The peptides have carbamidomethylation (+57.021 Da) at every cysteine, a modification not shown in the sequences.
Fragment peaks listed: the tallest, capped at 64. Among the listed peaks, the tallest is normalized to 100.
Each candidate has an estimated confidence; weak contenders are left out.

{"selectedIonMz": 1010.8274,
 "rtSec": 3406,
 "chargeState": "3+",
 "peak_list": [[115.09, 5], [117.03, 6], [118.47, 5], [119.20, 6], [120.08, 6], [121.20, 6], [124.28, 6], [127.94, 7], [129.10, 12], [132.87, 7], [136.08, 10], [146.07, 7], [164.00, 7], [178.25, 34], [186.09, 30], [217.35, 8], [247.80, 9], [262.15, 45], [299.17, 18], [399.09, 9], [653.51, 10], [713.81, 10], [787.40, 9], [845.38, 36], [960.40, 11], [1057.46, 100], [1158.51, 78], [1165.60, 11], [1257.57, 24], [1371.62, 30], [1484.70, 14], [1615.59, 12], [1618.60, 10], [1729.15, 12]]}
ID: GQLFDLSKPCVMGILNVTPDSFYADSR (0.90)
PTMs: only the fixed ones | Formula: C134H208N34O42S2 | Share of listed intensity explained: 66% | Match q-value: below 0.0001 | Neutral mass: 3029.460 Da | Residues the ladder does not order: G1-Q2, F4-I14, S21-D25, S26-R27
Matched peaks:
mz,ion
120.08,immonium F
136.08,immonium Y
186.09,b2
262.15,y2
299.17,b3
845.38,y7
960.40,y8
1057.46,y9
1158.51,y10
1257.57,y11
1371.62,y12
1484.70,y13

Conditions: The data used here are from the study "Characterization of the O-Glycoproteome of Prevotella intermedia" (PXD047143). Species sampled: Prevotella intermedia ATCC 25611 = DSM 20706. Sample details: strain: ATCC 25611. Enzyme: trypsin. Acquisition was done on Orbitrap Fusion Lumos.